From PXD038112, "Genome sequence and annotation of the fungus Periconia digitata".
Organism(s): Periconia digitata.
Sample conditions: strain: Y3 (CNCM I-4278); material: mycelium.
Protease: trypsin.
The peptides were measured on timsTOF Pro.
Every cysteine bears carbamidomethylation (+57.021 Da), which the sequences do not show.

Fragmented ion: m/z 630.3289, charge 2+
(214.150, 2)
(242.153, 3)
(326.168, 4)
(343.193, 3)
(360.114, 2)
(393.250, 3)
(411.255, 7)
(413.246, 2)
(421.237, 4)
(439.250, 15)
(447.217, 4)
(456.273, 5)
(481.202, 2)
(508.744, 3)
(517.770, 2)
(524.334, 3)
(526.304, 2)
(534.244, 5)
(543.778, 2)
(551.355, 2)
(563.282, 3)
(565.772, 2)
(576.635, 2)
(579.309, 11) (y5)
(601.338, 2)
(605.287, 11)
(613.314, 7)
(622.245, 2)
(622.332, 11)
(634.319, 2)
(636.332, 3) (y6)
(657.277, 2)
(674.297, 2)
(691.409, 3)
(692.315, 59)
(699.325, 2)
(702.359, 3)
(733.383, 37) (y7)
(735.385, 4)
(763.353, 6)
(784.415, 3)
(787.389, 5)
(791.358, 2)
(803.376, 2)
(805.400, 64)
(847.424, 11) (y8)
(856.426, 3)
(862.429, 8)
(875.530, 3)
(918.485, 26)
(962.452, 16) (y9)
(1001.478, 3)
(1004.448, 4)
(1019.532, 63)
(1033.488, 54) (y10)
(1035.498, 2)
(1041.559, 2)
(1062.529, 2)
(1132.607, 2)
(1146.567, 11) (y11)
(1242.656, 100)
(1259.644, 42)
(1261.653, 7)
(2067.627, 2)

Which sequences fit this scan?
ILADNPGPSFTK
P(correct): 99%
Likely co-fragmented peptide: QITLISASQDGK (2+), giving b3 343.193, y4 447.217, y6 605.287, y7 692.315, y8 805.400, y9 918.485, y10 1019.532, y11 1132.607